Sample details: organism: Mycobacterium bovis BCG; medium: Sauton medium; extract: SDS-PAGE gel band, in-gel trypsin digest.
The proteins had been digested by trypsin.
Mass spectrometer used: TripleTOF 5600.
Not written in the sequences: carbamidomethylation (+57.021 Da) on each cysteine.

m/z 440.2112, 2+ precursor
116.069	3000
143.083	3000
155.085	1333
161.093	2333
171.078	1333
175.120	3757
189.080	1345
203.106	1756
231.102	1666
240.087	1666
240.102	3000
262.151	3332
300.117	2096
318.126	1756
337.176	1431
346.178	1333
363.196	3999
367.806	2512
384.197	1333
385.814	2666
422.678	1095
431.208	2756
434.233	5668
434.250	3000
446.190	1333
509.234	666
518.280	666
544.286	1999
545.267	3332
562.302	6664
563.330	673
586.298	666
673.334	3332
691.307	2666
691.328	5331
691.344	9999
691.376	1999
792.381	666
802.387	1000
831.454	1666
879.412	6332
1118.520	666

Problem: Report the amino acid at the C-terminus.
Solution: R (arginine).

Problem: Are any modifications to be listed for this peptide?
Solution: No, nothing to report.

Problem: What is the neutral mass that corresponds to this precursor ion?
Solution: 878.408 Da; that is (m/z − 1.00728) times 2.

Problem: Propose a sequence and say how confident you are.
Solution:
#1 STEQATSR (99%)

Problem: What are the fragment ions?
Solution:
y6 691.344
y5 562.302
precursor 879.412
y4 434.233
y3 363.196
y1 175.120
y2 262.151
y5-NH3 545.267
y6-H2O 673.334
precursor-H2O 2+ 431.208
a2 161.093
b3-H2O 300.117
y5-H2O 544.286
int. TE-CO 203.106
b3 318.126
int. TE 231.102
y6-H2O 2+ 337.176
b2 189.080
b2-H2O 171.078
y6 2+ 346.178
b4 446.190
y7 792.381

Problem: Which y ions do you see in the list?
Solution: y1, y2, y3, y4, y5, y6 and y7.

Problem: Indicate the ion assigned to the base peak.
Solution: The identity of the m/z 691.344 peak is y6: the last 6 residues (EQATSR), charge 1+.

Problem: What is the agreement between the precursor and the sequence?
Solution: A theoretical m/z of 440.2120 puts the error at -1.7 ppm.